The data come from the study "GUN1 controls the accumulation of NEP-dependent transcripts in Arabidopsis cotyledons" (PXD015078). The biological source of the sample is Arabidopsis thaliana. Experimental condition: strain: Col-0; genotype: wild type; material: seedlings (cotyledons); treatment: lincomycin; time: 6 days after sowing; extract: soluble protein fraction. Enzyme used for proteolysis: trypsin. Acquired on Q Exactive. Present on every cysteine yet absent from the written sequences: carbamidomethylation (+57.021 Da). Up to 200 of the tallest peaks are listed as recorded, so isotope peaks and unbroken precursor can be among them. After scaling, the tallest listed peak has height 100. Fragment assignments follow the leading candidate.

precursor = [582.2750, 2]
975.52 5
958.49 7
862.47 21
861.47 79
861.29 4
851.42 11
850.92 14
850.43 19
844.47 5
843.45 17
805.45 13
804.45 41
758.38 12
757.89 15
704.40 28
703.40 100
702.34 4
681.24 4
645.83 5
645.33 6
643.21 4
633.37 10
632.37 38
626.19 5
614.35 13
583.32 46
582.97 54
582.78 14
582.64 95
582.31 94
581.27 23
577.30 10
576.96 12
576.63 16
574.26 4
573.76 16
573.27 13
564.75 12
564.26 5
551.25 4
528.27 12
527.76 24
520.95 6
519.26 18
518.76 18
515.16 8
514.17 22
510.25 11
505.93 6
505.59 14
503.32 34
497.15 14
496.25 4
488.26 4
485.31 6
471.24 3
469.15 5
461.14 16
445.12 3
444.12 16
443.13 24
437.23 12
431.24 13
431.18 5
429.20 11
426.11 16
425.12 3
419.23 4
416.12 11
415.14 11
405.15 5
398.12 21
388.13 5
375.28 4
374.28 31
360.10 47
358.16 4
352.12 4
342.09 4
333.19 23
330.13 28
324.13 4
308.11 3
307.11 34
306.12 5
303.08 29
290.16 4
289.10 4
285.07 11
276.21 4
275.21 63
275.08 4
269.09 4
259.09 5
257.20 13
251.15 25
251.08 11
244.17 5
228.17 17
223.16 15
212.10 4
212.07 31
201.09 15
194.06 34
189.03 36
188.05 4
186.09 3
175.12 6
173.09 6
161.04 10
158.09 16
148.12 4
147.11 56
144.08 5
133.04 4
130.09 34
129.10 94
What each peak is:
y1-H2O+	129.10
y1-NH3+	130.09
immonium C(cam)	133.04
y1+	147.11
y1+ M+1	148.12
a1+	161.04
int. TA	173.09
b1+	189.03
int. AE	201.09
int. VK	228.17
y2-H2O+	257.20
int. EE	259.09
a2+	275.08
y2+	275.21
y2+ M+1	276.21
b2-H2O+	285.07
b2+	303.08
int. AEE	330.13
b3-H2O+	342.09
int. EEV	358.16
b3+	360.10
y3+	374.28
y3+ M+1	375.28
int. AEEV	429.20
int. TAEE	431.18
y8++	431.24
b4-H2O+	443.13
b4-NH3+	444.12
b4+	461.14
y4-H2O+	485.31
y9++	488.26
y4+	503.32
b5-H2O+	514.17
b5-NH3+	515.16
precursor-H2O++	573.27
precursor-NH3++	573.76
y5-H2O+	614.35
y5+	632.37
y5+ M+1	633.37
b6-H2O+	643.21
y6+	703.40
y6+ M+1	704.40
y7+	804.45
y7+ M+1	805.45
y8-H2O+	843.45
y8+	861.47
y8+ M+1	862.47
y9-NH3+	958.49
y9+	975.52
Likeliest peptide: [+27.9949]-CNGTAEEVKK
Conf.: 0.90
Other possibilities: -
Calculated mass: 1162.5288 Da | Mass error: +5.7 ppm | Explained intensity: 53% | Bonds covered: 9 of 9 | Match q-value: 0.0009 | From protein: Triosephosphate isomerase, cytosolic (CTIMC, P48491) | Location: 13-22 | Protein's organism: Arabidopsis thaliana